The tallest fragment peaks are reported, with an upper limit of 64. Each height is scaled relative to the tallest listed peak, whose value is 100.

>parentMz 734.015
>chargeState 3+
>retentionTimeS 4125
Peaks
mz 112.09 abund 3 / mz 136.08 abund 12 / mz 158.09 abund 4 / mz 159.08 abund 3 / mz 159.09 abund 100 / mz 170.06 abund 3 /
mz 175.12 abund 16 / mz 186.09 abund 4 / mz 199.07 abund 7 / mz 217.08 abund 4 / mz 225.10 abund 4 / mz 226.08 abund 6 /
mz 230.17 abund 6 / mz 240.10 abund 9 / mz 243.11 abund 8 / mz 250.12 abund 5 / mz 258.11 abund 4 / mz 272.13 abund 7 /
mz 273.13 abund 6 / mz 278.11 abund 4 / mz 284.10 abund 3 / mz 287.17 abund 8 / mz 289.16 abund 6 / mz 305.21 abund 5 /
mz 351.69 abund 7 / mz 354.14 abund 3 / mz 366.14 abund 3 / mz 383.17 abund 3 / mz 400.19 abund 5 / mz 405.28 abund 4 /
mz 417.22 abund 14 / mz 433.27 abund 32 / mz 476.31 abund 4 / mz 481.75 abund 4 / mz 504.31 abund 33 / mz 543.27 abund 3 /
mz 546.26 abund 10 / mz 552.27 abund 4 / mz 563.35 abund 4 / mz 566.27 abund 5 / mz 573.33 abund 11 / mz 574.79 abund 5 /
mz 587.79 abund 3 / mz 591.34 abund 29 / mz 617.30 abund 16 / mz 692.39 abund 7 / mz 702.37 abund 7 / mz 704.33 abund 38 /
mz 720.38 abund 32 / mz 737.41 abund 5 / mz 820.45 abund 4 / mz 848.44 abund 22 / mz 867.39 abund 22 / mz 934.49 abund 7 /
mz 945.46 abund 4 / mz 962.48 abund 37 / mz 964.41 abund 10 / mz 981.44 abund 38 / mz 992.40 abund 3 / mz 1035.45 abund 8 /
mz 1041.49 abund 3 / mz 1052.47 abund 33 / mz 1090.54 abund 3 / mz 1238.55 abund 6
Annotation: y1 +R = 175.12, y2 +N = 289.16, y3 +Q = 417.22, y4 +E = 546.26, y5 +A = 617.30, y6 +S = 704.33, y7 +Y = 867.39, y8 +N = 981.44, y9 +A = 1052.47, y10 +W = 1238.55, b1 +(tmtpro)-Q = 433.27, b2 +A = 504.31, b3 +S = 591.34, b4 +E = 720.38, b5 +Q = 848.44, b6 +N = 962.48, y1-17 = 158.09, y2-17 = 272.13, y3-17 = 400.19, y8-17 = 964.41, y9-17 = 1035.45, b3-18 = 573.33, b4-18 = 702.37, b6-17 = 945.46, a1 = 405.28, a2 = 476.31, a3 = 563.35, a4 = 692.39, a5 = 820.45, a6 = 934.49, internal-AS = 159.08, internal-AN = 186.09, internal-SE-18 = 199.07, internal-SE = 217.08, internal-EQ-18 = 240.10, internal-QN = 243.11, internal-NY-28 = 250.12, internal-EQ = 258.11, internal-NY = 278.11, R-17 immonium = 112.09, Y immonium = 136.08, W immonium = 159.09, tag ion = 305.21
Possible sequences: {"(tmtpro)-QASEQNWANYSAEQNR": 0.99}
Modifications: a TMTpro tag on the N-terminus | Calculated mass: 2199.0266 Da | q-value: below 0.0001 | Protein match: Gap junction alpha-1 protein (GJA1, P17302) | Protein's organism: Homo sapiens | Observed mass: 2199.023 Da | Residues the ladder does not order: none

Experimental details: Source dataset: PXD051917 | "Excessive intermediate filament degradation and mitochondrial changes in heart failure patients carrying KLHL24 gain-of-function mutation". In terms of species, the sample is from Homo sapiens. The proteins were cleaved with trypsin. Instrument: Orbitrap Exploris 480, HCD.